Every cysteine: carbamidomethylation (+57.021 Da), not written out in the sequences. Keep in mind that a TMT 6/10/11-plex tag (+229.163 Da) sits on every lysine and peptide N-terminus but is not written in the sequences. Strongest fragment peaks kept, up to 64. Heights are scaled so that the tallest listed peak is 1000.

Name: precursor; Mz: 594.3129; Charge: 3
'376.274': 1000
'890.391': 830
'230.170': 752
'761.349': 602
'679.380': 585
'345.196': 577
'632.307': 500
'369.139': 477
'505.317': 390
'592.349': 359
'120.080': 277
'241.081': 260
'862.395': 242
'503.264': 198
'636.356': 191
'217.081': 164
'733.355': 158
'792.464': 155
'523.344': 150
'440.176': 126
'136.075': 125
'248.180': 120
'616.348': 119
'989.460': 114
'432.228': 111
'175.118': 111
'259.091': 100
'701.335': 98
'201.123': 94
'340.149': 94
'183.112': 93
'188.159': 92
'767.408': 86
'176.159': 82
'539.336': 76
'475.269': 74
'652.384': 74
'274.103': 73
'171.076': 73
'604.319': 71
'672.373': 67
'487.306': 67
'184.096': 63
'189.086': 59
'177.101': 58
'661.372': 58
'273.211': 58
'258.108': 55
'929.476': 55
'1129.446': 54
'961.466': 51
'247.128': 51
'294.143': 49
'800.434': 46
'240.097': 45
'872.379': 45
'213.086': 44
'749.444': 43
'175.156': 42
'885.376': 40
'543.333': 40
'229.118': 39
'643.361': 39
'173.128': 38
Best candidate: N[Deamidated]SAEEEVLSSEK
Confidence: 0.99
Alternatives: -
Mods: deamidation on N1
Calculated monoisotopic mass: 1779.9144 Da
Precursor mass error: +1.4 ppm
Matched intensity: 70%
Cleavages seen: 11 of 11
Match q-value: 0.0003
Taxon: Homo sapiens
Neutral mass: 1779.917 Da
What each peak is: 173.128 [internal-LS-CO], 183.112 [internal-LS-H2O], 189.086 [internal-SE-CO], 201.123 [internal-LS], 217.081 [internal-SE], 229.118 [internal-EV], 230.170 [intact tag], 241.081 [internal-EE-H2O], 259.091 [internal-EE], 345.196 [b1], 376.274 [y1], 432.228 [b2], 475.269 [a3], 487.306 [y2-H2O], 503.264 [b3], 505.317 [y2], 592.349 [y3], 632.307 [b4], 661.372 [y4-H2O], 679.380 [y4], 733.355 [a5], 761.349 [b5], 792.464 [y5], 862.395 [a6], 872.379 [b6-H2O], 890.391 [b6], 961.466 [a7], 989.460 [b7]

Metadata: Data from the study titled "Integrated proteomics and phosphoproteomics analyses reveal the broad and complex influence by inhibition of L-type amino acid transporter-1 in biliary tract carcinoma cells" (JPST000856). The sample originates from Homo sapiens. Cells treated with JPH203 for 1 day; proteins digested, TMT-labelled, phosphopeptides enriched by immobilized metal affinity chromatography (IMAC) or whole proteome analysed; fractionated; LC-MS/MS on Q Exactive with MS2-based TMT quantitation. Protein cleavage by trypsin. Spectra were acquired on Q Exactive.